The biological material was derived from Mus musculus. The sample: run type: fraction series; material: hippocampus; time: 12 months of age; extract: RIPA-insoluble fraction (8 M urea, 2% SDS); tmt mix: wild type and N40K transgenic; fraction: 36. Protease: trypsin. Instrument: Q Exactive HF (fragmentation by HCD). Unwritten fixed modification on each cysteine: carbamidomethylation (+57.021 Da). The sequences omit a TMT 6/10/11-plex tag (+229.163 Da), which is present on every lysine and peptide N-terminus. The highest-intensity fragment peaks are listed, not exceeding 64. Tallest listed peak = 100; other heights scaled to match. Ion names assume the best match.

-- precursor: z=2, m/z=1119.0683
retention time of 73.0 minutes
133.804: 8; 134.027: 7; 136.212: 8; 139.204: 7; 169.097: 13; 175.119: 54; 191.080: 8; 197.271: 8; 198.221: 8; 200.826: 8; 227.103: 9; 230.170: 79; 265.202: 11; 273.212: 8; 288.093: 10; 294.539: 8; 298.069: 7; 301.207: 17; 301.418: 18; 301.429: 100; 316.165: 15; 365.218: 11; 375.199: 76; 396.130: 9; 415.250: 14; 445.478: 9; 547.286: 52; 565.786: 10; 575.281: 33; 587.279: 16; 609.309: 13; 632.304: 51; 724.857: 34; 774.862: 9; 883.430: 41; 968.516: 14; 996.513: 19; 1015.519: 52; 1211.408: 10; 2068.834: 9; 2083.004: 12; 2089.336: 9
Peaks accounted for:
mz,ion
175.12,y1+ +R
375.20,y3+ +AE
587.28,y5+ +PD
1015.52,y9+
301.21,b1+ +A
415.25,b2+ +N
575.28,b3+ +C
632.30,b4+ +G
883.43,b7+ +PPG
996.51,b8+ +L
273.21,a1+
547.29,a3+
968.52,a8+
169.10,internal-PA
227.10,internal-PE
316.17,internal-PAF
365.22,internal-PPGL
230.17,cleaved tag
Sequence: ANCGPPGLPEPAFLPDAER
Reliability: near certain, 99%
Molecular formula: C96[13C]4H154N25[15N]O30S | Theoretical neutral mass: 2236.1149 Da | Bonds covered: 10 of 18 | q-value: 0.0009 | Taxon: Mus musculus | Neutral mass: 2236.122 Da | Residues whose order the peaks leave open: P5-G7, P9-E10, P11-L14, P15-D16, A17-E18